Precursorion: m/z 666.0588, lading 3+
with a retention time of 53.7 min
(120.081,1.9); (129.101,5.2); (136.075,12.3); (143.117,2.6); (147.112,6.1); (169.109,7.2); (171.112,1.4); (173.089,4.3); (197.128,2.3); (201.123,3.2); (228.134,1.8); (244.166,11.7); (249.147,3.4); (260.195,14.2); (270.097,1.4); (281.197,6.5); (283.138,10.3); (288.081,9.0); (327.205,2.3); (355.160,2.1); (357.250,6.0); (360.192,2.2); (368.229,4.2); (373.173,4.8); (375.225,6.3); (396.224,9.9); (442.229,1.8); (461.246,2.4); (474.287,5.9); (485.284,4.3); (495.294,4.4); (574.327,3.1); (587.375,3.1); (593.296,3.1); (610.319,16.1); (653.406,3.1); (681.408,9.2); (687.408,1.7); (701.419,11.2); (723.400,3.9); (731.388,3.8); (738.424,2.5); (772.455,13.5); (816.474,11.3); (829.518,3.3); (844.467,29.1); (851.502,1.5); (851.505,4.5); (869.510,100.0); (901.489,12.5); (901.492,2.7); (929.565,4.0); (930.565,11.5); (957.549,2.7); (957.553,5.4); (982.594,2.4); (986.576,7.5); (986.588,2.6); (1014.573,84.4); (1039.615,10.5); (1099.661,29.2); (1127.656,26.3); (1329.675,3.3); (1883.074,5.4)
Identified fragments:
147.112,y1
260.195,y2
375.225,y3
474.287,y4
587.375,y5
701.419,y6
772.455,y7
869.510,y8
982.594,y9
1039.615,y10
1883.074,y17
201.123,b2
485.284,b4
681.408,b6
844.467,b7
957.553,b8
1014.573,b9
1127.656,b10
129.101,y1-H2O
851.502,y8-H2O
653.406,a6
816.474,a7
986.576,a9
1099.661,a10
143.117,int. LG-CO
171.112,int. LG
197.128,int. PV
228.134,int. NL
283.138,int. PAN
327.205,int. NLV
360.192,int. PVY
396.224,int. LPAN
442.229,int. NLVD
495.294,int. PANLV
610.319,int. PANLVD
136.075,imm(Y)
Top hit: ISQRPVYLGLPANLVDLK
How sure: secure, 99%
Modifications: none
Precursor error: +1.4 ppm
Bonds covered: 15 of 17
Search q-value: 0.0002
Termini: one end was not made by the enzyme
Order not shown by the fragments: Q3-R4, P5-V6

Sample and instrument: Enzymatic digestion was performed using trypsin.